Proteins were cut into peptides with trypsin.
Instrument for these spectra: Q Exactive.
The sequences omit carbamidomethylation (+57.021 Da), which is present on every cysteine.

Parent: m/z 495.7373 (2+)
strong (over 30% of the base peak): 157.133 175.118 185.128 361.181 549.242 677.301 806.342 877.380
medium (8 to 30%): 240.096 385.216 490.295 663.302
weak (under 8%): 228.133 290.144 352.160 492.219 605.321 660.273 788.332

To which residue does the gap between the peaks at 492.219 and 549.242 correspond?
Spacing 57.023 -> glycine (G), residue mass 57.021.

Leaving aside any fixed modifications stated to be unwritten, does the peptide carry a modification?
No, nothing to report.

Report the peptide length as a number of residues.
Length: 9 residues.

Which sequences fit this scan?
LAEQGMADR
Reliability: almost certain
Close rivals: none

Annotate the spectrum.
175.12 y1; 290.14 y2; 361.18 y3; 492.22 y4; 549.24 y5; 677.30 y6; 806.34 y7; 877.38 y8; 185.13 b2; 660.27 y6-17; 788.33 y7-18; 157.13 a2

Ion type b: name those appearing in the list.
b2.

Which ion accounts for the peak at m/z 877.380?
m/z 877.380 is y8: the last 8 residues (AEQGMADR), charge 1+.

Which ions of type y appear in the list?
y1, y2, y3, y4, y5, y6, y7 and y8.

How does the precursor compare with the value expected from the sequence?
The expected m/z is 495.7373, making the error 0.0 ppm.